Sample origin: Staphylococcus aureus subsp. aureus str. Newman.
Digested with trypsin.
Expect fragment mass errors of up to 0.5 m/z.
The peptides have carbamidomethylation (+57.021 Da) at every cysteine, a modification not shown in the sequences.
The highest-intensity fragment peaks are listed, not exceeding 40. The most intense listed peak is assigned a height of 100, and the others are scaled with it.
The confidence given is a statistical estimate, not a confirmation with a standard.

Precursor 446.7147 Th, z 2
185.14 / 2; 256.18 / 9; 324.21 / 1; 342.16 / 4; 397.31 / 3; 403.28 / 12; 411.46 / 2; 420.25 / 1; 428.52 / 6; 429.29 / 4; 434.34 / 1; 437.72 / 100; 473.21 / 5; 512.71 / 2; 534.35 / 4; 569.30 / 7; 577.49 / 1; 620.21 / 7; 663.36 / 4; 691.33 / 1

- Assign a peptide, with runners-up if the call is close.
  QTEMFAR(+10.01)
Probability correct: 99%

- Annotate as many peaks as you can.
    185.14 y1+
  256.18 y2+
  342.16 b3-NH3+
  403.28 y3+
  437.72 precursor-H2O++
  473.21 b4-NH3+
  534.35 y4+
  620.21 b5-NH3+
  663.36 y5+
  691.33 b6-NH3+

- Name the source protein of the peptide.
  Catalase-like protein (katB, Q9L4S2), residues 87 to 93 (not unique: other genes encoding it, 9).

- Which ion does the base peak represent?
  The ion observed at m/z 437.72 is precursor-H2O++. It represents the whole peptide after loss of water.